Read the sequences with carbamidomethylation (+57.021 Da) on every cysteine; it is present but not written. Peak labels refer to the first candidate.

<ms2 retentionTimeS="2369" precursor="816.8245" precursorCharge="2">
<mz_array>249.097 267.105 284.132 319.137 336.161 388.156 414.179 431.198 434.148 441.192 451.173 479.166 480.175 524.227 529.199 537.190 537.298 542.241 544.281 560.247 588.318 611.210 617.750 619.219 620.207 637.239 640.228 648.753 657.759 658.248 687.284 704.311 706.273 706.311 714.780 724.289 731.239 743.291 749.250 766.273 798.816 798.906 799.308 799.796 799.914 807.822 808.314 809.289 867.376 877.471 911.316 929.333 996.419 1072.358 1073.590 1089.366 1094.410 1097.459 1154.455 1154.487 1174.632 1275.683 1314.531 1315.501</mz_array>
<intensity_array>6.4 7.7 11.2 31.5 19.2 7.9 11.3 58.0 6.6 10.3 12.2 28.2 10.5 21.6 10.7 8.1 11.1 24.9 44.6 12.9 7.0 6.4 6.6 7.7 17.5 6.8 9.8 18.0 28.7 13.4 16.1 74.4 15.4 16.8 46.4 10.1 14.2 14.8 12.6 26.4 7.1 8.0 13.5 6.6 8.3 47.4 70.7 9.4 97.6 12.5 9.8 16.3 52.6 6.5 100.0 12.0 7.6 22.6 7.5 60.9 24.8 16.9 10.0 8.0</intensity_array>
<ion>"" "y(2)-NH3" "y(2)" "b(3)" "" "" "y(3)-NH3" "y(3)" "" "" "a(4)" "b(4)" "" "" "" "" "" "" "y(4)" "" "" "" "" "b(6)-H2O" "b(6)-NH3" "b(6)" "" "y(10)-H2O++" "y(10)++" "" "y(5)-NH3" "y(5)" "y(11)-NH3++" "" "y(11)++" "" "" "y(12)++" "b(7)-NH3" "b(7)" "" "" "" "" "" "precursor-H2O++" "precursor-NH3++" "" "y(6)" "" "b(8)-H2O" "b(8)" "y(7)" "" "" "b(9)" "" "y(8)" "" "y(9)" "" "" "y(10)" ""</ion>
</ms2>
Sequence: FGNCGTEYCLFQH [very high]
Mass error: -9.3 ppm; Explained intensity: 65%; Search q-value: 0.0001; Peptide ends: one end was not made by the enzyme

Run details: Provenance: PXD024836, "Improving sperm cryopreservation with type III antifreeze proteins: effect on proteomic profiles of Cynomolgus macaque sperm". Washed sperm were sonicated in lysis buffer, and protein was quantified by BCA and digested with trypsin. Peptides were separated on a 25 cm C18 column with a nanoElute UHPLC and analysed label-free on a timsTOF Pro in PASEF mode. Recorded for this sample: organism: Macaca fascicularis; material: sperm. Peptides were generated by digestion with trypsin. Instrument: timsTOF Pro.